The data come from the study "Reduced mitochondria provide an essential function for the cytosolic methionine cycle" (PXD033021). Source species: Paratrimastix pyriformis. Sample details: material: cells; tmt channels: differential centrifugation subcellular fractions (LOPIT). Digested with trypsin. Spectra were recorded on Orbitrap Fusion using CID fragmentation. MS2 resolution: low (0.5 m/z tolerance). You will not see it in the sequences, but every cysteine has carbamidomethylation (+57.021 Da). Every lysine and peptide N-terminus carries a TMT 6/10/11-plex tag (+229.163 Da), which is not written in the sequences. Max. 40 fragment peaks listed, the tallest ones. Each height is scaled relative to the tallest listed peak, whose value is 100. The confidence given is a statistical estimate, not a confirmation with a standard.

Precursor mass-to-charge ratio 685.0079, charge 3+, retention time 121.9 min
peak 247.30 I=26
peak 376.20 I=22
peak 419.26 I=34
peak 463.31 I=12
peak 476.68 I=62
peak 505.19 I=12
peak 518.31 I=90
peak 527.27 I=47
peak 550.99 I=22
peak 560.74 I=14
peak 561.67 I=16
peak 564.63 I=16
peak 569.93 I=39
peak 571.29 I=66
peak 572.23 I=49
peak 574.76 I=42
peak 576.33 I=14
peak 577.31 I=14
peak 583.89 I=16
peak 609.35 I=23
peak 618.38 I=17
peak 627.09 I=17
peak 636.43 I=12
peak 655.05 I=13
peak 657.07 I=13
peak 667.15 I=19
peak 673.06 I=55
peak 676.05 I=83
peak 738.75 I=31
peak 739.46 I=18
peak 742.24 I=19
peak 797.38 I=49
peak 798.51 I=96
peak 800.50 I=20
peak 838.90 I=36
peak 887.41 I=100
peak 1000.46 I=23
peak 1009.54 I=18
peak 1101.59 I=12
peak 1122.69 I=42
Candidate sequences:
1. LEHLDDTISDDFFTR (0.99)
PTMs: only the fixed ones
Theoretical neutral mass: 2052.0003 Da
Mass error: +0.8 ppm
Intensity explained: 49%
Bond coverage: 8 of 14
From protein: Lupus brain antigen (PAPYR_5021, A0ABQ8UKL9)
Taxon: Paratrimastix pyriformis
Precursor neutral mass: 2052.002 Da
Order taken from the database: E2-H3, L4-D5, F12-R15
What each peak is:
419.26	b5++
476.68	b6++
518.31	b7-H2O++
527.27	b7++
571.29	y14+++
574.76	b8-H2O++
583.89	b8++
609.35	b3
618.38	b9-H2O++
676.05	b10-H2O++
742.24	b11++
800.50	y6
887.41	y7
1000.46	y8
1101.59	y9